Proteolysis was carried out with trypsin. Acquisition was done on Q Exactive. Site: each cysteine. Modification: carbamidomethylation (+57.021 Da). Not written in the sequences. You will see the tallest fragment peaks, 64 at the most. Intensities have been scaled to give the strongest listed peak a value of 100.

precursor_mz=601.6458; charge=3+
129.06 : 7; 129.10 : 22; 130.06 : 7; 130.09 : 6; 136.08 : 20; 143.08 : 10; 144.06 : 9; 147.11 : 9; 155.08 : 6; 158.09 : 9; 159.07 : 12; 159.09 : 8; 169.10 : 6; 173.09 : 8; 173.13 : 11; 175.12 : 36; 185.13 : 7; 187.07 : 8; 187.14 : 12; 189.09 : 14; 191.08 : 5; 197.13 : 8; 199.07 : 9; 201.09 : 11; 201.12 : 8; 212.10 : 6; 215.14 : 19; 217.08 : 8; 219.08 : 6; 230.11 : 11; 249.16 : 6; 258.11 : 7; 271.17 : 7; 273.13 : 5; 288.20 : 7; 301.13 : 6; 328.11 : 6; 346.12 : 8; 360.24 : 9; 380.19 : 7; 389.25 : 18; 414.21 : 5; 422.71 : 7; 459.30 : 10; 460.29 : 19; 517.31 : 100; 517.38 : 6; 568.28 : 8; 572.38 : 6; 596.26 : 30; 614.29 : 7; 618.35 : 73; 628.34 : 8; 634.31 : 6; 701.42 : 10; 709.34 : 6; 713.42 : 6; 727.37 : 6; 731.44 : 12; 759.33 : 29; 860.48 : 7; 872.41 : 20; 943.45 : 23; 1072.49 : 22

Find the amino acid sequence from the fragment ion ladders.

A neutral mass of 1801.916 Da follows from the precursor at m/z 601.6458 with charge 3+.

The y series is read from the C-terminus and starts from water plus a proton (19.018):
y1 175.12: +156.10 = R
y2 288.20: +113.08 = L/I
y3 389.25: +101.05 = T
y4 460.29: +71.04 = A
y5 517.31: +57.02 = G
y6 618.35: +101.04 = T
y7 731.44: +113.09 = L/I
y8 860.48: +129.04 = E
Delta mass, final y ion to intact peptide (MH+): 942.44 = a gap that this step does not resolve

b-ion ladder, read starting at the N-terminus, from a single proton (1.007):
b2 217.08: +216.07 = possibly D + T, or E + S
b3 346.12: +129.04 = E
b5 596.26: +250.14 = possibly H + L/I
b6 759.33: +163.07 = Y
b7 872.41: +113.08 = L/I
b8 943.45: +71.04 = A
b9 1072.49: +129.04 = E

That gives [gap 216.07]E[gap 250.14]YLAELTGATLR; these steps do not settle the rest. Each L may be isoleucine.

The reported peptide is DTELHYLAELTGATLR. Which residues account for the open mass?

The gap of 216.07 is DT, calculated 216.075.
The gap of 250.14 is LH, calculated 250.143.
Whole peptide: calculated 1801.921 Da, measured 1801.916.

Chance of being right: 99%
Fragment assignments:
517.31 y(5)+
618.35 y(6)+
175.12 y(1)+
596.26 b(5)+
759.33 b(6)+
943.45 b(8)+
1072.49 b(9)+
872.41 b(7)+
136.08 imm. Y
215.14 LT internal
460.29 y(4)+
389.25 y(3)+
189.09 a(2)+
187.14 LT-CO internal
731.44 y(7)+
159.07 TG internal
201.09 AE internal
230.11 TGA internal
199.07 b(2)-H2O+
158.09 y(1)-NH3+
217.08 b(2)+
197.13 LT-H2O internal
173.09 AT internal
346.12 b(3)+
129.06 GA internal
271.17 y(2)-NH3+
860.48 y(8)+
185.13 LA internal
380.19 ELH internal
288.20 y(2)+
301.13 HY internal
155.08 AT-H2O internal
713.42 y(7)-H2O+
212.10 TGA-H2O internal
328.11 b(3)-H2O+
414.21 LHY internal
273.13 HY-CO internal
Probably co-isolated: LSMADALEAVGHDVHAAATGTEGVELVGKR/5 at m/z 601.71, with b(2)+ 201.12, y(3)+ 360.24, y(4)+ 459.30, y(5)+ 572.38, y(6)+ 701.42